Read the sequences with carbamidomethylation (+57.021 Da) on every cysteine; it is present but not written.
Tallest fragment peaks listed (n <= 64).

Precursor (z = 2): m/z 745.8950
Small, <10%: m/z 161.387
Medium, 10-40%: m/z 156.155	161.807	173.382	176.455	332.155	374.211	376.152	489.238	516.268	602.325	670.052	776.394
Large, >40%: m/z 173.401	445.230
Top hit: ILM(+15.99)LDIPYAPSEL
Match confidence: very likely
Next best: n/a
Modifications: oxidation on M3 | Precursor error: +1.1 ppm | Explained intensity: 49% | From protein: Branched-chain-amino-acid aminotransferase (ilvE2, A0A0D8FYL4) | Observed mass: 1489.775 Da
Matched peaks: 445.230: y4; 516.268: y5; 776.394: y7; 374.211: b3; 602.325: b5; 376.152: int M(+15.99)LD; 489.238: int LM(+15.99)LD

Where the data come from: Material from Ferrimicrobium acidiphilum DSM 19497 was analysed. Experimental condition: run type: fraction series; strain: DSM 19497; material: cells; fraction: basic reverse phase fraction 02. The digestion used trypsin. Peptides were fragmented with HCD and the spectra were recorded on Orbitrap Fusion.